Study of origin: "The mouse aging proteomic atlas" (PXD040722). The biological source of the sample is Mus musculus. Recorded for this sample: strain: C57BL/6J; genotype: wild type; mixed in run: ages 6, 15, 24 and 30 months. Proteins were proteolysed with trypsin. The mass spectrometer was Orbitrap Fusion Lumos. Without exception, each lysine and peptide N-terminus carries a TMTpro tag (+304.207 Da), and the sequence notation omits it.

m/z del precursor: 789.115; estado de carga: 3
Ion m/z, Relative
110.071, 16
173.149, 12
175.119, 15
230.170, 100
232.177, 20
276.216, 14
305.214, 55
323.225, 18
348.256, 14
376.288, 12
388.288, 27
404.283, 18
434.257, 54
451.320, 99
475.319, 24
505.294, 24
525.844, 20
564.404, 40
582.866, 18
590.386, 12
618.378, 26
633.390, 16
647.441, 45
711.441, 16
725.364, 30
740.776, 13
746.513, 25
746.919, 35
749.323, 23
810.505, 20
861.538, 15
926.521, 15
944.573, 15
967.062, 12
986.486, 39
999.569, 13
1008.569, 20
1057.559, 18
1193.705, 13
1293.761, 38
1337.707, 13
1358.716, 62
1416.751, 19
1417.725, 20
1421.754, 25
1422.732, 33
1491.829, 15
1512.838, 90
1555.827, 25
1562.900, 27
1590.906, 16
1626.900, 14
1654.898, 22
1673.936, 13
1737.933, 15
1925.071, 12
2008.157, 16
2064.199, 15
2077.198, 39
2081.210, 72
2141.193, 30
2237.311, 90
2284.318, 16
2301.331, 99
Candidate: EALKNEM(ox)DVM(ox)IK
Confidence: 99%
Modified residues: oxidation on M7 and oxidation on M10 | Elemental formula: C84[13C]21H180N18[15N]6O31S2 | Explained intensity: 34% | Organism: Mus musculus | Measured neutral mass: 2364.323 Da
Peaks accounted for:
451.320: y(1)
564.404: y(2)
711.441: y(3)
810.505: y(4)
434.257: b(1)
505.294: b(2)
618.378: b(3)
525.844: b(4)++
582.866: b(5)++
1293.761: b(6)
1555.827: b(8)
1654.898: b(9)
647.441: y(3)-CH4SO
746.513: y(4)-CH4SO
861.538: y(5)-CH4SO
1008.569: y(6)-CH4SO
1491.829: b(8)-CH4SO
1590.906: b(9)-CH4SO
1737.933: b(10)-CH4SO
590.386: a(3)
1626.900: a(9)
305.214: cleaved tag